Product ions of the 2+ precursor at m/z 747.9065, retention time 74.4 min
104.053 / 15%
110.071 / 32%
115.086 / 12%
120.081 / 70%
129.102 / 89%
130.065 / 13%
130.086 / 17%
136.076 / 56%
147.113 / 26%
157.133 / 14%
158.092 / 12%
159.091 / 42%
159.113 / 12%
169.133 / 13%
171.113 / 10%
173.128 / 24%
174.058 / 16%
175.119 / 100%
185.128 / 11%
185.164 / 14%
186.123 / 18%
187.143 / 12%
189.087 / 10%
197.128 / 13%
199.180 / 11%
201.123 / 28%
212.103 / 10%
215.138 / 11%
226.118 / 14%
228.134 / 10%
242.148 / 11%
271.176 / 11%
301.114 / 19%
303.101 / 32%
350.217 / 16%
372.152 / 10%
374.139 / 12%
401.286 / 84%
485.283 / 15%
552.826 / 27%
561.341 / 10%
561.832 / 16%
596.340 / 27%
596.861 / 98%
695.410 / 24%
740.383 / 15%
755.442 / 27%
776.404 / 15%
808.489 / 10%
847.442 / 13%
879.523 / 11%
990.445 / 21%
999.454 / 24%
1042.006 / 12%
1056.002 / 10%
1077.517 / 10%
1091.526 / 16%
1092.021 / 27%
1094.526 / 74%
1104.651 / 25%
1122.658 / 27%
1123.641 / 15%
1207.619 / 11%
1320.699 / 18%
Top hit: [+42.0106]-MEAPLRPAADILR
P(correct): 99%
Not ruled out: none
Modifications: acetylation on the N-terminus | Monoisotopic mass: 1493.8024 Da | Precursor mass error: -2.7 ppm | Backbone bonds with an ion: 7 of 12 | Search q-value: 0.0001 | From protein: Mitogen-activated protein kinase kinase kinase kinase 5 (MAP4K5, Q9Y4K4) | Location: 1-13 | Organism: Homo sapiens | Neutral mass: 1493.798 Da
Explained peaks:
175.119,y1
596.861,y11²⁺
401.286,y3
1094.526,b10
303.101,b2
755.442,y7
552.826,y10-NH3²⁺
1104.651,y10-NH3
1320.699,b12
174.058,b1
104.053,imm(M)
740.383,b6
158.092,y1-NH3
374.139,b3
271.176,y2-NH3
1207.619,b11
561.341,y10²⁺

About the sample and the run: The biological material was derived from Homo sapiens. Experimental condition: strain: HEK293; material: cell lysate; extract: GFP-Trap affinity pull-down. Protease: trypsin. Instrument used: Q Exactive HF-X. Fragmentation used: HCD.